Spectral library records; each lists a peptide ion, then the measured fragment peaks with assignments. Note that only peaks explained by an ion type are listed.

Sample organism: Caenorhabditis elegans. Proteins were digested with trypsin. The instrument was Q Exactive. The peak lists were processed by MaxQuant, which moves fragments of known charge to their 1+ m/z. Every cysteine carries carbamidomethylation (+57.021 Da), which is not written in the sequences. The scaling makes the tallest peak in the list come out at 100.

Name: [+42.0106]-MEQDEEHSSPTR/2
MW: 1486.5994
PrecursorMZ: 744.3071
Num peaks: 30
146.063 31 a1
174.058 46 b1
175.119 27 y1
185.093 9 SP internal
240.097 24 EQ-H2O internal
245.077 8 DE internal
258.107 12 EQ internal
303.101 17 b2
355.124 12 EQD-H2O internal
373.134 23 EQD internal
373.219 36 y3
398.188 7 y7-H2O^2
431.160 5 b3
460.251 51 y4
471.715 9 y8^2
529.233 5 y9^2
546.185 10 b4
547.284 100 y5
584.748 28 y10-NH3^2
593.261 23 y10^2
648.776 30 y11-H2O^2
684.345 75 y6
813.385 49 y7
941.321 6 b7
942.428 44 y8
1057.451 87 y9
1168.492 12 y10-NH3
1185.512 33 y10
1297.540 5 y11-NH3
1314.556 53 y11
Certainty: 99%